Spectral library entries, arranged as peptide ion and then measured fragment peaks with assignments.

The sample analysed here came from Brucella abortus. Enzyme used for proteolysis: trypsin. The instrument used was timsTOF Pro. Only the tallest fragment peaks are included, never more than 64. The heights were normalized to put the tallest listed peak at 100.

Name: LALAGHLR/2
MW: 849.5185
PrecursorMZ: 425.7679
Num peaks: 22
266.13 5
288.19 9
289.06 7
334.71 8
353.89 5
365.05 3
408.23 8 y3-NH3
432.23 3
465.25 5 y4-NH3
465.27 5
482.28 54 y4
536.29 21 y5-NH3
547.26 4
553.32 100 y5
555.69 3
563.33 3 b6
666.40 37 y6
666.41 44
666.53 2
669.41 12
737.44 32 y7
748.43 5
Match confidence: 0.99

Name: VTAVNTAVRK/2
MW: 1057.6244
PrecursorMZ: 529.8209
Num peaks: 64
218.08 3
227.14 3
254.15 18 b3-H2O
263.16 3
272.16 7 b3
272.16 9
286.14 3
296.68 4
335.71 4 y6-H2O++
343.23 7
344.70 3
345.23 3
356.20 5
386.20 4 internal TAVN
386.23 3
398.71 4
420.75 4 y8-H2O++
439.23 2
440.75 5
446.28 5
456.29 4 y4-NH3
470.22 3
471.78 2
472.28 4
473.32 9 y4
476.78 6
480.29 18 y9++
492.78 5
500.79 9
508.24 3
514.25 4
515.27 3
516.29 3
520.28 4
522.79 5
539.29 3
540.27 3
544.27 3
559.28 3
560.32 10
574.36 9 y5
574.38 11
589.28 3
600.31 3
644.39 3
659.39 4
671.39 9 y6-NH3
688.41 94 y6
689.39 6
699.37 10
712.41 5
713.38 4
730.42 16
770.45 11 y7-NH3
787.48 69 y7
798.45 5
841.50 4 y8-NH3
858.51 47 y8
858.52 30
898.42 3
959.57 54 y9
960.55 15
1058.63 100 p
1059.67 5
Match confidence: 0.99

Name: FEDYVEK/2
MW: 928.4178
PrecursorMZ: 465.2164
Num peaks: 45
244.13 16
245.08 13 internal ED
249.12 21 a2
249.13 8
276.16 22 y2
277.12 18 b2
301.13 31
302.15 20
322.19 11
331.16 16
345.11 11
369.80 12
371.79 17
375.23 15 y3
387.82 13
388.81 10
414.14 16
434.27 17
449.21 11
480.22 22
488.34 11
489.19 8
499.18 17
507.20 14
514.31 12
515.33 15
516.36 14
538.29 8 y4
539.29 11
630.35 16
631.40 6
634.26 10
635.30 31 y5-H2O
635.79 5
645.37 14
653.31 100 y5
653.34 14
689.37 4
744.47 12
745.45 17
764.34 49 y6-H2O
764.37 20
782.31 9
782.35 91 y6
783.42 16
Match confidence: 0.99